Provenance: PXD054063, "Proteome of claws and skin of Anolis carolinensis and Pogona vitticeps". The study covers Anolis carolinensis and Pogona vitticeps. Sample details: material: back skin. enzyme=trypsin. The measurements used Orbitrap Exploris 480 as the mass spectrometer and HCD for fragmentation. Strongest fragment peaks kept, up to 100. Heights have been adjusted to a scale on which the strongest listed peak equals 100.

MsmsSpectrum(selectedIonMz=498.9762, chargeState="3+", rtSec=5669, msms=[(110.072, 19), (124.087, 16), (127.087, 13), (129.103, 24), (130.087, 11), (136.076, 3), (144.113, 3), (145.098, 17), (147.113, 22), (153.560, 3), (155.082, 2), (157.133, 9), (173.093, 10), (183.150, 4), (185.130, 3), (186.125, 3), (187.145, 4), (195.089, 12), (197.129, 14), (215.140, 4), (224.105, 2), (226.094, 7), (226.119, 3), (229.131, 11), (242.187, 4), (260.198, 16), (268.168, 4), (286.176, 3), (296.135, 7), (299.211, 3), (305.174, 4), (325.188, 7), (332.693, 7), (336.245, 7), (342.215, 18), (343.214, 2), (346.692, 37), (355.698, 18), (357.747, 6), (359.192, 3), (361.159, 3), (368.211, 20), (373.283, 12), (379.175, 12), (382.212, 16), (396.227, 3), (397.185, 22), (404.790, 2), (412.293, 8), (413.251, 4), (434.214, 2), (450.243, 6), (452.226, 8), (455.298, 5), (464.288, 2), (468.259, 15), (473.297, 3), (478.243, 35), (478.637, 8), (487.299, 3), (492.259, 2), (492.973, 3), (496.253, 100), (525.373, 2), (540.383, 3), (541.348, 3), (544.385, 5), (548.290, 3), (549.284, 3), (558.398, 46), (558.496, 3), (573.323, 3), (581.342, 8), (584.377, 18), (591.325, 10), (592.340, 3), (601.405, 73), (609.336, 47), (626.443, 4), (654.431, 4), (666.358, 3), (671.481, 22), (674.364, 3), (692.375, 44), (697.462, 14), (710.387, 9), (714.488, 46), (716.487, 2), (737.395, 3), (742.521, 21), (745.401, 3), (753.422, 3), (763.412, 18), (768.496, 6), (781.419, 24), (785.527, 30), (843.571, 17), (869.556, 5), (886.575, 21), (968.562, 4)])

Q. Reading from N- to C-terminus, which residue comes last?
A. K, that is, lysine.

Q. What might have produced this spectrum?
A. HGTTVLTALGK(carb)ILK [fairly confident, 90%]

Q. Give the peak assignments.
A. 496.253 is b5 | 601.405 is y5 | 609.336 is b6 | 714.488 is y6 | 692.375 is b7-H2O | 346.692 is b7-H2O++ | 478.243 is b5-H2O | 785.527 is y7 | 781.419 is b8 | 129.103 is y1-H2O | 397.185 is b4 | 147.113 is y1 | 886.575 is y8 | 110.072 is imm. H | 355.698 is b7++ | 342.215 is int. LGK(carb) | 763.412 is b8-H2O | 584.377 is y5-NH3 | 145.098 is int. TA-CO | 382.212 is b8-H2O++ | 260.198 is y2 | 468.259 is a5 | 697.462 is y6-NH3 | 197.129 is int. LT-H2O | 195.089 is b2 | 379.175 is b4-H2O | 373.283 is y3 | 229.131 is int. GK(carb) | 130.087 is y1-NH3 | 591.325 is b6-H2O | 173.093 is int. TA | 710.387 is b7 | 157.133 is int. AL-CO | 581.342 is a6 | 296.135 is b3 | 357.747 is y6++ | 768.496 is y7-NH3 | 869.556 is y8-NH3 | 544.385 is y4 | 455.298 is int. LGK(carb)I | 305.174 is b6++ | 215.140 is int. LT | 268.168 is int. LTA-H2O | 187.145 is y3++ | 242.187 is y2-H2O | 413.251 is int. ALGK(carb) | 185.130 is int. AL | 359.192 is int. GTTV | 286.176 is int. LTA | 492.973 is precursor-H2O+++ | 155.082 is int. TA-H2O

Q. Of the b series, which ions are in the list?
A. b2, b3, b4, b5, b6, b7 and b8.

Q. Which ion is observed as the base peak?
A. m/z 496.253 = b5; the first 5 residues (HGTTV), charge 1+.

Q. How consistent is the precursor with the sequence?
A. The mass error is +9.2 ppm, as the calculated m/z is 498.9716.

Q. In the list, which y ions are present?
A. y1, y2, y3, y4, y5, y6, y7 and y8.